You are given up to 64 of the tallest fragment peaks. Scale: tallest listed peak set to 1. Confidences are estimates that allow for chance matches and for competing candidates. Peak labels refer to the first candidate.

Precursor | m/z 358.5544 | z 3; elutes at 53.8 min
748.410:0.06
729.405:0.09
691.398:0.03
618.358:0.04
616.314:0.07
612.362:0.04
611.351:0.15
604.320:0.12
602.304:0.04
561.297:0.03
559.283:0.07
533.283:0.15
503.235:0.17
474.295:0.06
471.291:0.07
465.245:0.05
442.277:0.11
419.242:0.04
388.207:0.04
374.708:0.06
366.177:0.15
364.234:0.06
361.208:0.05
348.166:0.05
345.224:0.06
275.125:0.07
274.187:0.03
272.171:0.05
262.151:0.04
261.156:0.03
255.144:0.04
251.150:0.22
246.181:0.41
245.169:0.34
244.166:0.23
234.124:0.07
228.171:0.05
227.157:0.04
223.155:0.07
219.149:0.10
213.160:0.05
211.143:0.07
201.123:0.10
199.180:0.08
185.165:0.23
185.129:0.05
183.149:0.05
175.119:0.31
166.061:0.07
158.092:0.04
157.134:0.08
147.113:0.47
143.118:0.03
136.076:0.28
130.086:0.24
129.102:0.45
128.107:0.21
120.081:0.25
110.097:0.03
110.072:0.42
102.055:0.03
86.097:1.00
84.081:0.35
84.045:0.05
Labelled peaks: {"86.10": "imm(L/I)", "147.11": "y1", "129.10": "y1-18", "110.07": "imm(H)", "246.18": "y2", "84.08": "imm(K-17)", "130.09": "y1-17", "185.17": "a2", "503.24": "int. HHLD", "611.35": "y5", "366.18": "int. HLD", "364.23": "int. LLH", "374.71": "y6^2+", "748.41": "y6", "474.30": "y4", "228.17": "y2-18", "465.25": "int. HLDV", "213.16": "b2", "361.21": "y3", "388.21": "int. LHH"}
Peptide call: VLLHHLDVK, 99%
PTMs: none
Mass error: +1.9 ppm
Source protein: Neural cell adhesion molecule L1 (L1cam, P11627)
Position in protein: 1097-1105
Protein's organism: Mus musculus
Observed mass: 1072.641 Da

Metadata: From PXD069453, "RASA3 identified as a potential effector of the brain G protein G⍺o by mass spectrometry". Sample: Mus musculus. Sample details: material: whole brain lysate immunoprecipitate; treatment: anti-Gαo IP, GTPγS; dose: 100 µM nucleotide; extract: gel plug in-gel tryptic digest. For digestion, trypsin was used. Peptides were fragmented with HCD and the spectra were recorded on Q Exactive Plus.